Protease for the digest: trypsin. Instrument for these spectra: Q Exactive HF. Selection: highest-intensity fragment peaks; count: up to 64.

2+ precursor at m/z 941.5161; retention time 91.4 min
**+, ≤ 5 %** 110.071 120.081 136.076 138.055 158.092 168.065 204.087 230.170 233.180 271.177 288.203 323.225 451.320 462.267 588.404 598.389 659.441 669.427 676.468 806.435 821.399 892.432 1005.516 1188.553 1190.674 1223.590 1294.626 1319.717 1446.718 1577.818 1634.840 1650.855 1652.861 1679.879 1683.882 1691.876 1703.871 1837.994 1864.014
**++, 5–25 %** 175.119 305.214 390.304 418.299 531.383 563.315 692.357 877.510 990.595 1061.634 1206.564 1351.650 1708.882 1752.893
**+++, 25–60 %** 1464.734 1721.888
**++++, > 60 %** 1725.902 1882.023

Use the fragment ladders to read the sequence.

A neutral mass of 1881.018 Da follows from the precursor at m/z 941.5161 with charge 2+.

y ladder, read from the C-terminal end, beginning with water plus a proton (19.018):
y1 175.119: +156.101 = R
y2 288.203: +113.084 = L/I
y4 462.267: +174.064 = maybe S + S
y5 563.315: +101.048 = T
y6 692.357: +129.042 = E
y7 821.399: +129.042 = E
y8 892.432: +71.033 = A
y9 1005.516: +113.084 = L/I
y ion 1223.590: +218.074 = a gap that could be A + M(+15.99), or M + S
y ion 1294.626: +71.036 = A
y ion 1351.650: +57.024 = G
y ion 1464.734: +113.084 = L/I
Step from the last y ion to MH+: 417.29 = L/I with the terminal +304.21

From the N-terminus, the b series, with one proton (1.007) as its origin:
b1 418.299: +417.292 = L/I with the terminal +304.21
b2 531.383: +113.084 = L/I
b3 588.404: +57.021 = G
b4 659.441: +71.037 = A
b ion 877.510: +218.069 = a gap that could be A + M(+15.99), or M + S
b ion 990.595: +113.085 = L/I
b ion 1061.634: +71.039 = A
b ion 1190.674: +129.040 = E
b ion 1319.717: +129.043 = E

Sequence with mass gaps: [TMTpro]-LLGA[218.069]LAEET[174.064]LR. L = Leu or Ile.

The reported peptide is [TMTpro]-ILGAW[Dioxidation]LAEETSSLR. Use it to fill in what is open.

W[Dioxidation] accounts for the 218.069 gap (calc. 218.069).
SS accounts for the 174.064 gap (calc. 174.064).
Peptide mass: 1881.017 Da (calculated).

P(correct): 0.90
Ion assignments: p at 1882.023, y13 at 1464.734, y10-NH3 at 1206.564, b1 at 418.299, y12 at 1351.650, a1 at 390.304, b5 at 877.510, whole tag at 305.214, b2 at 531.383, y1 at 175.119, y5 at 563.315, y6 at 692.357, b7 at 1061.634, b6 at 990.595, y8 at 892.432, b8 at 1190.674, y9 at 1005.516, y11 at 1294.626, b3 at 588.404, y10 at 1223.590, b4 at 659.441, b9 at 1319.717, y7 at 821.399, y13-H2O at 1446.718, y4 at 462.267, y2 at 288.203, y1-NH3 at 158.092, y2-NH3 at 271.177